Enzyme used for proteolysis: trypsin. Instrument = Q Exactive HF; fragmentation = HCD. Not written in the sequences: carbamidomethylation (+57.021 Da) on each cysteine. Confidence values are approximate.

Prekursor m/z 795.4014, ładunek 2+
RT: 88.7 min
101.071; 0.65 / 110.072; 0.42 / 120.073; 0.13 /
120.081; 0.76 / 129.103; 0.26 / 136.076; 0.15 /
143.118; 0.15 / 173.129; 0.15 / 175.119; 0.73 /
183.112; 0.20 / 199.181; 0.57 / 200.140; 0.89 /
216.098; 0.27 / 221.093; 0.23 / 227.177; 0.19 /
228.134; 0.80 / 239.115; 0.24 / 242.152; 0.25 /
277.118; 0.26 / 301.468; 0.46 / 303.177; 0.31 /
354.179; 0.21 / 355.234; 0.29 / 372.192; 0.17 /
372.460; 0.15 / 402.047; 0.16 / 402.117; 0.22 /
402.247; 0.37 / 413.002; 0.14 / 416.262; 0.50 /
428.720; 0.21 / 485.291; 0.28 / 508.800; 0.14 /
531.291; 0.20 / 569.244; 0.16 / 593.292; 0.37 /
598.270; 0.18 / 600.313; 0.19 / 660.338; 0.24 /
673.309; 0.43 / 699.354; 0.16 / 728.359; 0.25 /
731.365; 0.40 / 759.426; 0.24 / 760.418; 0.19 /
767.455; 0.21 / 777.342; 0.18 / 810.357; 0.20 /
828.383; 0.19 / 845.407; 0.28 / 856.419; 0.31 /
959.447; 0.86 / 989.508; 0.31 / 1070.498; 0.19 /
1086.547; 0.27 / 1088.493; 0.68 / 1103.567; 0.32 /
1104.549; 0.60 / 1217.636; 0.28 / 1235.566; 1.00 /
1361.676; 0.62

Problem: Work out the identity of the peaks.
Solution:
| m/z | ion |
|---|---|
| 175.119 | y1 |
| 303.177 | y2 |
| 416.262 | y3 |
| 531.291 | y4 |
| 660.338 | y5 |
| 731.365 | y6 |
| 845.407 | y7 |
| 959.447 | y8 |
| 1088.493 | y9 |
| 1235.566 | y10 |
| 227.177 | b2 |
| 355.234 | b3 |
| 828.383 | y7-NH3 |
| 1070.498 | y9-H2O |
| 673.309 | y11-H2O++ |
| 728.359 | b6-NH3 |
| 199.181 | a2 |
| 101.071 | Q immonium |
| 120.081 | F immonium |

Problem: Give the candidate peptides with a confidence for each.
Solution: LLQFENNAEDLQR [0.99]

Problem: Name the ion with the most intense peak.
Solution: The peak at m/z 1235.566 is assigned to y10, which represents the last 10 residues (FENNAEDLQR), charge 1+.

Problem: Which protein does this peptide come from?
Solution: Spectrin alpha chain, erythrocytic 1 (SPTA1, A0A8D1I5R7), residues 689 to 701; it is shared, with other genes numbering 1.